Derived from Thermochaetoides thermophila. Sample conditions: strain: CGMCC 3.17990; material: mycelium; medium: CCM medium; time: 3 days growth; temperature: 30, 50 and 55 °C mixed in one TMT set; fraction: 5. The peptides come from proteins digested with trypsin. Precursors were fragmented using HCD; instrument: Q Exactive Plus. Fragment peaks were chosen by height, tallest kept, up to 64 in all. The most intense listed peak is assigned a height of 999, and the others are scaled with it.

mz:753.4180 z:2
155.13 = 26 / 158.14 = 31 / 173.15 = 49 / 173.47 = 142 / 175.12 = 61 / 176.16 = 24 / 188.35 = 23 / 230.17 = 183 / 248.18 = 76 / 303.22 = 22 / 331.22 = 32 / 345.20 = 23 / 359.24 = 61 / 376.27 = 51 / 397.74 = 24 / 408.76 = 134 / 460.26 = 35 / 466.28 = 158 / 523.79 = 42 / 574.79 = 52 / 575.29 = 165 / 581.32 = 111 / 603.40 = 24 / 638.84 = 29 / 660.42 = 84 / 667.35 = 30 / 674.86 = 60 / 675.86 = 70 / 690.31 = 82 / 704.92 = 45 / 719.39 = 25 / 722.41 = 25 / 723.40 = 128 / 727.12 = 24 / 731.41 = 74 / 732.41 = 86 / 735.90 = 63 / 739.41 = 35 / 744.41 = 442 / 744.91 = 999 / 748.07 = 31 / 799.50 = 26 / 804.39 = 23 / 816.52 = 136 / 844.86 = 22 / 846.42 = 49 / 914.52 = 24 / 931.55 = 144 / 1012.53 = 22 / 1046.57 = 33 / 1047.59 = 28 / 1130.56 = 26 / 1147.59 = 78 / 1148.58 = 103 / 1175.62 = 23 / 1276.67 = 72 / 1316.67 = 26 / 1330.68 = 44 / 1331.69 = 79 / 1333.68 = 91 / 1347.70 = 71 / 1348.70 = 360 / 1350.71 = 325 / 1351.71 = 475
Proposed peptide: [TMT6plex]-TEDDRGNLK[TMT6plex] [very strong, 99%]
Modifications: a TMT 6/10/11-plex tag on the N-terminus and a TMT 6/10/11-plex tag on K9
Theoretical neutral mass: 1504.8251 Da
Precursor error: -2.4 ppm
Backbone bonds with an ion: 7 of 8
Protein's organism: Chaetomium thermophilum
Fragment ions: 744.91 p-NH3^2, 744.41 p-H2O^2, 230.17 intact tag, 575.29 b3, 466.28 y6^2, 931.55 y6, 816.52 y5, 408.76 y5^2, 660.42 y4, 690.31 b4, 376.27 y1, 846.42 b5, 523.79 y7^2, 460.26 b2, 1046.57 y7, 331.22 b1, 1130.56 b8, 799.50 y5-NH3, 914.52 y6-NH3, 603.40 y3, 1175.62 y8, 303.22 a1